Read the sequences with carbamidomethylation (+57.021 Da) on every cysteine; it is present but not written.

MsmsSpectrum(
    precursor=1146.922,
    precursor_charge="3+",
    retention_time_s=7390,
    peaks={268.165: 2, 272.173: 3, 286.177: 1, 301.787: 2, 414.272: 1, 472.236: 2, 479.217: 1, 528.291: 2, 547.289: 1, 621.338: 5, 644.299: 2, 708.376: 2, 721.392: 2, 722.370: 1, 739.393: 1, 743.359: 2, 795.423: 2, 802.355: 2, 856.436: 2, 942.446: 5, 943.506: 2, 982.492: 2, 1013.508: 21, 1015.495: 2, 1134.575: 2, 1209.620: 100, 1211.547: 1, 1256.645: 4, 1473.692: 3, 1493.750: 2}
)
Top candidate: TLAADATLFELAQQLETENGLPVASFSTTFPR [0.90]
Mods: none; Molecular formula: C154H240N38O51; Theoretical neutral mass: 3437.7355 Da; From protein: Uncharacterized protein (SMACR_05524, A0A8S8ZZB1); Position in protein: 256-287; Protein's organism: Sordaria macrospora
Fragment matches: 272.173 = y2, 621.338 = y5, 708.376 = y6, 1013.508 = y9, 1209.620 = y11, 1493.750 = y14, 286.177 = b3, 472.236 = b5, 268.165 = b3-H2O, 739.393 = b8-H2O, 1015.495 = b10-H2O

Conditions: Sample organism: Sordaria macrospora. Conditions of this sample: strain: R19027 (wild type); genotype: wild type; genome: PRJNA391581; material: mycelium; time: 7 days; medium: BMM liquid medium; method: trypsin digestion, pH 8. Digest: trypsin.